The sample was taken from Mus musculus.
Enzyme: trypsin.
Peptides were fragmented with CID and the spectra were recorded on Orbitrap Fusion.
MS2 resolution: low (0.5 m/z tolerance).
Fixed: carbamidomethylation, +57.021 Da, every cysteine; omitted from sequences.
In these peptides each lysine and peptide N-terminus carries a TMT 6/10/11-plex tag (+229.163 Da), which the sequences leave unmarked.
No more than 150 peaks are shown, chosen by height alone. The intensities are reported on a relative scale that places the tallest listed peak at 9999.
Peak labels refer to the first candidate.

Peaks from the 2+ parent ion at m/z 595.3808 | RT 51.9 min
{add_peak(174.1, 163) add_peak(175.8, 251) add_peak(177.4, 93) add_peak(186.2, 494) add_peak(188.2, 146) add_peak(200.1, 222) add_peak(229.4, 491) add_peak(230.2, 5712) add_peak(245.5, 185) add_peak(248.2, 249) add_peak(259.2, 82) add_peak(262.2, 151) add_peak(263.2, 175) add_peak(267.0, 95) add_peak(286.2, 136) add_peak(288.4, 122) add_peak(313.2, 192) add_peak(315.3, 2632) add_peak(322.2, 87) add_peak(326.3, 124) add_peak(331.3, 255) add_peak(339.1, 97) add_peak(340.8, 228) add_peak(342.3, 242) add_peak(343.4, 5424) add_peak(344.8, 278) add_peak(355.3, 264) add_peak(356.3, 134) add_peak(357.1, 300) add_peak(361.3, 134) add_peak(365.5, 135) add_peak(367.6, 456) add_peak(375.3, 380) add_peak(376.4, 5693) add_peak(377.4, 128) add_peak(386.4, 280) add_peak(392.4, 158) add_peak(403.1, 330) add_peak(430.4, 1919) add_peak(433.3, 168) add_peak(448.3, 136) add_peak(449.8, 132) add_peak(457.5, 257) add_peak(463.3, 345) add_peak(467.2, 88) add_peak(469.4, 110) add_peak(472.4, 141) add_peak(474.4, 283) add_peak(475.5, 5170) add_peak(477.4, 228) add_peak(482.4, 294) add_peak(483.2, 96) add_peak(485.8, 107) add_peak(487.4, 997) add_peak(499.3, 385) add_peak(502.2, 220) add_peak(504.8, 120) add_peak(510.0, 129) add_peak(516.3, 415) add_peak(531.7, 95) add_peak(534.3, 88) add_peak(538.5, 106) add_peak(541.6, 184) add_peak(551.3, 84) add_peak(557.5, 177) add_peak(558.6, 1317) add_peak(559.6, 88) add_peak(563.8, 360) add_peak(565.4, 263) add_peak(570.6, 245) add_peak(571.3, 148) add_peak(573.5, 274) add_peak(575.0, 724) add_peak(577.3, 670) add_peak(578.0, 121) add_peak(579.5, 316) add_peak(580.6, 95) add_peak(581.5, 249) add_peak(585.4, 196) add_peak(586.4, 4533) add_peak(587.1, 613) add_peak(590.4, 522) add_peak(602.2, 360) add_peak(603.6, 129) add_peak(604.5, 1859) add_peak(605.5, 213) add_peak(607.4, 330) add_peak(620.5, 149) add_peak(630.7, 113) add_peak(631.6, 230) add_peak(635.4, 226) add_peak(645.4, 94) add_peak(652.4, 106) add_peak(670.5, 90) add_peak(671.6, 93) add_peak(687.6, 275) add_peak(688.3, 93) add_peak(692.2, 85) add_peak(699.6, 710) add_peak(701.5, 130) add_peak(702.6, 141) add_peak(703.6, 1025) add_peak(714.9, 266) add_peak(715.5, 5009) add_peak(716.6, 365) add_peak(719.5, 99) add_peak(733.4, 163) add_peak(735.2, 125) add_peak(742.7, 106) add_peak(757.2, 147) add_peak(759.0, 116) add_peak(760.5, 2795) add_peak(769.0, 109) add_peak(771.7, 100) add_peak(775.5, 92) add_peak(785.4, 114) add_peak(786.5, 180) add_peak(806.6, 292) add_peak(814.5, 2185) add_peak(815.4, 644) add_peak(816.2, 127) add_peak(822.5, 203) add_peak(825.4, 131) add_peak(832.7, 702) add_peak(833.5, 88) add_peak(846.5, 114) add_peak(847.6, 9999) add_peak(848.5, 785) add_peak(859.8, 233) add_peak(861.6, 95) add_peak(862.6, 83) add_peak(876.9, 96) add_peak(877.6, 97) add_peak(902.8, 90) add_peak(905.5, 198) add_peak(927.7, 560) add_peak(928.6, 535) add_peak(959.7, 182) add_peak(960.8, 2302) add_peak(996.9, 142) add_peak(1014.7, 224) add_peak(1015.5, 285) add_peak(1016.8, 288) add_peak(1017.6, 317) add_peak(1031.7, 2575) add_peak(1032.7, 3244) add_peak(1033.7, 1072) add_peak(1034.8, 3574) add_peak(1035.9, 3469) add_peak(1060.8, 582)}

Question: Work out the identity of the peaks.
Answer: y_1 376.4; y_2 475.5; y_3 604.5; y_4 703.6; y_5 760.5; y_6 847.6; b_1 343.4; b_2 430.4; b_3 487.4; b_5 715.5; b_6 814.5; y_2-18 457.5; a_1 315.3; y_1 isotope 377.4; y_3 isotope 605.5; b_5 isotope 716.6; b_6 isotope 815.4; y_6 isotope 848.5

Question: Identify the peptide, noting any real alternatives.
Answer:
#1 ISGVEVK (99%)

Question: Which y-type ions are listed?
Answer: y1, y2, y3, y4, y5 and y6.

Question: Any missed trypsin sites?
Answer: Missed cleavages: none.